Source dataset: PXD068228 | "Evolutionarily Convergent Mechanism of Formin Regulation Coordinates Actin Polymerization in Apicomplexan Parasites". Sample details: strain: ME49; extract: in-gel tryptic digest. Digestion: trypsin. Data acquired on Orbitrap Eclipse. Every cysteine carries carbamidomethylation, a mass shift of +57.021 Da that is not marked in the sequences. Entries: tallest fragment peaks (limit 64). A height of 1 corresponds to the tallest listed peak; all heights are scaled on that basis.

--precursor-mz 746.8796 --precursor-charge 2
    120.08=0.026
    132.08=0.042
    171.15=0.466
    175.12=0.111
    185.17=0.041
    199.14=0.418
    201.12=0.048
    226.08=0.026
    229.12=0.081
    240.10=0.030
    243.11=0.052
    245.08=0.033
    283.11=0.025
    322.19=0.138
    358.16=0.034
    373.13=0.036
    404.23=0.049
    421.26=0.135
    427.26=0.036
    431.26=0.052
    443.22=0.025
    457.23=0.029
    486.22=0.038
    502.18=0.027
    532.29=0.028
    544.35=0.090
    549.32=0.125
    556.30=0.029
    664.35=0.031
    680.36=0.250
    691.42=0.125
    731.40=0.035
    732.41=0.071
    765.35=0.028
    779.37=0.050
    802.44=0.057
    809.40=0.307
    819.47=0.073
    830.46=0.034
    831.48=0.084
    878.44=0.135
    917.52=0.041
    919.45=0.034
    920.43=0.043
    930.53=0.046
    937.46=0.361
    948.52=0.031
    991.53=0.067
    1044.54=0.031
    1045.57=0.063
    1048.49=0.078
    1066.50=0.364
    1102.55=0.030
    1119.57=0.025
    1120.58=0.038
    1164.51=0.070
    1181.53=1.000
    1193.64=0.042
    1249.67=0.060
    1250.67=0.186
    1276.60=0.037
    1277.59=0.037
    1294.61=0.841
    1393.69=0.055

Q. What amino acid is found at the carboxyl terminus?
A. Arginine, R.

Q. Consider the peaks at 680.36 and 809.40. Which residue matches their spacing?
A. The residue matching the gap of 129.04 is glutamate (E), residue mass 129.04.

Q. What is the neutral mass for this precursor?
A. 1491.745 Da, where the mass equals 2 times (m/z − 1.00728).

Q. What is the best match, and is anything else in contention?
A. {"VVIDEQEMQVFR": "99%"}

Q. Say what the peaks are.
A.
ion	m/z
immonium F	120.08
a2	171.15
y1	175.12
b2	199.14
int(ID-CO)	201.12
int(ID)	229.12
int(DE)	245.08
y2	322.19
int(IDE)	358.16
int(DEQ)	373.13
y3-NH3	404.23
y3	421.26
b4	427.26
int(IDEQ)	486.22
int(DEQE)	502.18
y4-NH3	532.29
y4	549.32
b5	556.30
y5	680.36
y6	809.40
y7-H2O	919.45
y7-NH3	920.43
y7	937.46
y8-H2O	1048.49
y8	1066.50
y9-NH3	1164.51
y9	1181.53
y10-H2O	1276.60
y10-NH3	1277.59
y10	1294.61
y11	1393.69

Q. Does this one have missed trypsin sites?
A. No site was missed.